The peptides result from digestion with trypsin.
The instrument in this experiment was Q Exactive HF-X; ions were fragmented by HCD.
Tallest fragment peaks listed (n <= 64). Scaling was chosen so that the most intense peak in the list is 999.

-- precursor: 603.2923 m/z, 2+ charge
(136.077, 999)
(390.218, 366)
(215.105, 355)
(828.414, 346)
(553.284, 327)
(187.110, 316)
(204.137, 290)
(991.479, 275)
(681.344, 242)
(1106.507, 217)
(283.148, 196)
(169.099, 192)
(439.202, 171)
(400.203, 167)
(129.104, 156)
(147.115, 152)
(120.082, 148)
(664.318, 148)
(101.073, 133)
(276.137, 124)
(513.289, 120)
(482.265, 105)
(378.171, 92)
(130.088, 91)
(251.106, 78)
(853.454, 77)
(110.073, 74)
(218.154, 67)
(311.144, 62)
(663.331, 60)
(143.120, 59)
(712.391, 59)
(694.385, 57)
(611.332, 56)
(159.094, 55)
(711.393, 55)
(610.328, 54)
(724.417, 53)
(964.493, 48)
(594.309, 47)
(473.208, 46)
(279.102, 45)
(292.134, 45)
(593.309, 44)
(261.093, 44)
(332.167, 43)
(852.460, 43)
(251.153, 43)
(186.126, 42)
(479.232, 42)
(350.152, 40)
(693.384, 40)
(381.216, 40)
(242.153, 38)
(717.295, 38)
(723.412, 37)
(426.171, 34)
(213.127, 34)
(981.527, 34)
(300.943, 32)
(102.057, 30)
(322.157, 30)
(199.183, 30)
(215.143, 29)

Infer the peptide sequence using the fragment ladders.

With a charge of 2+, the precursor at m/z 603.2923 amounts to 1204.570 Da as a neutral molecule.

y series, read from the C-terminus, starting from water plus a proton (19.018):
y1 147.115: +128.097 = K
y2 204.137: +57.022 = G
y3 390.218: +186.081 = W
y4 553.284: +163.066 = Y
y5 681.344: +128.060 = Q
y6 828.414: +147.070 = F
y7 991.479: +163.065 = Y
y8 1106.507: +115.028 = D
The last y ion falls 99.07 short of MH+, which corresponds to V

Series: b; read from: N-terminus; start: a proton (1.007):
b2 215.105: +214.098 = a gap, perhaps D + V
b3 378.171: +163.066 = Y

Peptide matched to the spectrum: VDYFQYWGK, computed mass 1204.555 Da.

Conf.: 99%
What each peak is: y1 = 147.115, y2 = 204.137, y3 = 390.218, y4 = 553.284, y5 = 681.344, y6 = 828.414, y7 = 991.479, y8 = 1106.507, b2 = 215.105, b3 = 378.171, y1-H2O = 129.104, y1-NH3 = 130.088, y2-H2O = 186.126, y5-NH3 = 664.318, a2 = 187.110, DY-CO internal = 251.106, FQ internal = 276.137, DY internal = 279.102, YF-CO internal = 283.148, QY internal = 292.134, YF internal = 311.144, YW-CO internal = 322.157, YW internal = 350.152, DYF internal = 426.171, YFQ internal = 439.202, immonium Q = 101.073, immonium F = 120.082, immonium Y = 136.077, immonium W = 159.094